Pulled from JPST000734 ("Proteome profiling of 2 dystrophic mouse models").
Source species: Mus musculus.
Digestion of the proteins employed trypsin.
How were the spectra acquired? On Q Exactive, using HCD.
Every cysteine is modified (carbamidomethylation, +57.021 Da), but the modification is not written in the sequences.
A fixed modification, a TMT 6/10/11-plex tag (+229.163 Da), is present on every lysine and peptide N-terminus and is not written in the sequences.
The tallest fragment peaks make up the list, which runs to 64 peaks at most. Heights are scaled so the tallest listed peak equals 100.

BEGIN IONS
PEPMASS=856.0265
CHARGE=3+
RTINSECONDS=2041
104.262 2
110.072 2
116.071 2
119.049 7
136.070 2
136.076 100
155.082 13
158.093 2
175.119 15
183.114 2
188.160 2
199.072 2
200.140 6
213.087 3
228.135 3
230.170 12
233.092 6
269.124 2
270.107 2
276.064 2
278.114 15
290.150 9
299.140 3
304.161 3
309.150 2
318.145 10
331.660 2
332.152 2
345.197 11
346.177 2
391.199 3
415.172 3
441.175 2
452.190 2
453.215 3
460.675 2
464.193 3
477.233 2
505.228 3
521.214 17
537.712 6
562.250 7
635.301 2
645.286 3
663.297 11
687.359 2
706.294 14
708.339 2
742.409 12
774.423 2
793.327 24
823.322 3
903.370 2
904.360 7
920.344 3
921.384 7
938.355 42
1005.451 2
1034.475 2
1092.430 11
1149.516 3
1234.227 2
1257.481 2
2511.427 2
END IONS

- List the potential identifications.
  DCGTCDPGYYNLQSGQGCER
Assignment confidence: very high

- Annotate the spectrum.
  imm(Y)	136.076
int(PG)	155.082
y1-NH3	158.093
y1	175.119
int(NL-CO)	200.140
int(DP)	213.087
int(NL)	228.135
cleaved tag	230.170
int(DPG)	270.107
int(CD)	276.064
int(YN)	278.114
y2	304.161
int(PGY)	318.145
b1	345.197
int(YNL)	391.199
int(YYN)	441.175
y8-H2O++	452.190
y3	464.193
a2	477.233
b2	505.228
y4	521.214
b3	562.250
a4	635.301
b4-H2O	645.286
b4	663.297
y6	706.294
int(PGYYNL)	708.339
y7	793.327
b5	823.322
y8-H2O	903.370
y8-NH3	904.360
b6-H2O	920.344
y8	921.384
b6	938.355
y9	1034.475
b8	1092.430

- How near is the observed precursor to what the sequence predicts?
  Since the calculated m/z is 856.0247, the error works out to +2.1 ppm.

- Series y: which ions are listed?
  y1, y2, y3, y4, y6, y7, y8 and y9.

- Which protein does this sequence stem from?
  Laminin subunit gamma-1 (Lamc1, P02468), residues 913 to 932.

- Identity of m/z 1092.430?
  For m/z 1092.430, the assignment is b8: the first 8 residues (DCGTCDPG), charge 1+.